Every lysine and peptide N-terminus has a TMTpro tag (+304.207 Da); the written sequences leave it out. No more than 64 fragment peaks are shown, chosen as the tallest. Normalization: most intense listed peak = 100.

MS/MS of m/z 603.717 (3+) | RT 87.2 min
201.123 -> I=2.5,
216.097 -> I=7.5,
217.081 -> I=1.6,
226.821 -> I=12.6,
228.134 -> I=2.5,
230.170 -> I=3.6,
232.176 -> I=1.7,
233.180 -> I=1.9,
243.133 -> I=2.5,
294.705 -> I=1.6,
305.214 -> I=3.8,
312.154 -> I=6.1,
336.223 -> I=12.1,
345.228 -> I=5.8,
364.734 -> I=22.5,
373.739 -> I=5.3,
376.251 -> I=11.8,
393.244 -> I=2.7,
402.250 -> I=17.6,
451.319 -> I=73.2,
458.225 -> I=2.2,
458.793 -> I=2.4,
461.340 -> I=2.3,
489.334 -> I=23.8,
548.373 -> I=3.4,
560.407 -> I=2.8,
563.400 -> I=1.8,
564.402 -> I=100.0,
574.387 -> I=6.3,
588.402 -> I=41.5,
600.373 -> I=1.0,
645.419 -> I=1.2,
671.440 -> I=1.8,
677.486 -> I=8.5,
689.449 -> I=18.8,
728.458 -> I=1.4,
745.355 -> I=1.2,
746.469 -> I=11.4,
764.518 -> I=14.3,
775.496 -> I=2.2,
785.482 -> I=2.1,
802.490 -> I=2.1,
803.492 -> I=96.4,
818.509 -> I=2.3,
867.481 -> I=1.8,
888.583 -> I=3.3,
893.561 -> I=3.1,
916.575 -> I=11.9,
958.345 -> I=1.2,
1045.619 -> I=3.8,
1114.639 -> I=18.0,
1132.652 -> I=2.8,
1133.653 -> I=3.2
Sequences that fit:
1. ALVTGGLESILK 75%
2. ALVTGGLESLLK 25%
Mass alone cannot separate the I and L versions.
Measured neutral mass: 1808.129 Da
Labelled peaks under the best match: 201.123 (VT internal), 216.097 (TGG internal), 217.081 (ES internal), 228.134 (GGL internal), 243.133 (LE internal), 305.214 (whole tag), 376.251 (b1), 451.319 (y1), 461.340 (a2), 489.334 (b2), 560.407 (a3), 564.402 (y2), 588.402 (b3), 671.440 (b4-18), 677.486 (y3), 689.449 (b4), 728.458 (b5-18), 746.469 (b5), 764.518 (y4), 775.496 (a6), 785.482 (b6-18), 803.492 (b6), 888.583 (a7), 893.561 (y5), 916.575 (b7), 1045.619 (b8), 1114.639 (b9-18), 1132.652 (b9), 1133.653 (b9+i)

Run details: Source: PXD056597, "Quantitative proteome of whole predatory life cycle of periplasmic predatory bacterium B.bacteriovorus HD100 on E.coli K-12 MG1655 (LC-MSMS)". Taxonomy: Bdellovibrio bacteriovorus HD100. Sample details: strain: HD100 and K-12 MG1655; material: cell pellet; genotype: wild type; medium: Ca/HEPES buffer. Protease for the digest: trypsin. Instrument: Orbitrap Fusion Lumos.